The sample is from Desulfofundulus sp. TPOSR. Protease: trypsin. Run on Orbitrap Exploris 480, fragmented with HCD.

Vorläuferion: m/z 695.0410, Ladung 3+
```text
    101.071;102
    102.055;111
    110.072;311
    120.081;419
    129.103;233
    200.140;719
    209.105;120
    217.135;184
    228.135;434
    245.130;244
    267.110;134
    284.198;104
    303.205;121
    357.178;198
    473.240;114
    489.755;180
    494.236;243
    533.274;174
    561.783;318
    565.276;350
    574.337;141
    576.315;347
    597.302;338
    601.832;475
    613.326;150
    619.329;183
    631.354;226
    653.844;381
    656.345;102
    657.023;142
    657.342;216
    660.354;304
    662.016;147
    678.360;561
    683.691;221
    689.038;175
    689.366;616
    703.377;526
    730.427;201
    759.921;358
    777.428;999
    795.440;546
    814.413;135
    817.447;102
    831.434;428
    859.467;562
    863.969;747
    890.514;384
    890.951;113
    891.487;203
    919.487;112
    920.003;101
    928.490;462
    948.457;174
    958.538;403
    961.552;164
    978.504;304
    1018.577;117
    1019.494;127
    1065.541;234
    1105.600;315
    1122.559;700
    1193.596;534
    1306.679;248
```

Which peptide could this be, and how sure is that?
NLEHALVLAGSFQERDKGV
Confidence in the match: 0.99
Runners-up: none close

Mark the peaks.
303.205: y3
574.337: y5
703.377: y6
831.434: y7
978.504: y8
489.755: y8++
1065.541: y9
533.274: y9++
1122.559: y10
561.783: y10++
1193.596: y11
597.302: y11++
1306.679: y12
653.844: y12++
759.921: y14++
795.440: y15++
863.969: y16++
576.315: y16+++
928.490: y17++
619.329: y17+++
657.023: y18+++
228.135: b2
357.178: b3
494.236: b4
565.276: b5
678.360: b6
777.428: b7
890.514: b8
961.552: b9
1018.577: b10
1105.600: b11
890.951: b16++
814.413: y7-NH3
919.487: y17-H2O++
660.354: b6-H2O
200.140: a2
689.038: prec-H2O+++
689.366: prec-NH3+++
209.105: int. HA
267.110: int. EH
284.198: int. ALV
101.071: immonium Q
102.055: immonium E
110.072: immonium H
120.081: immonium F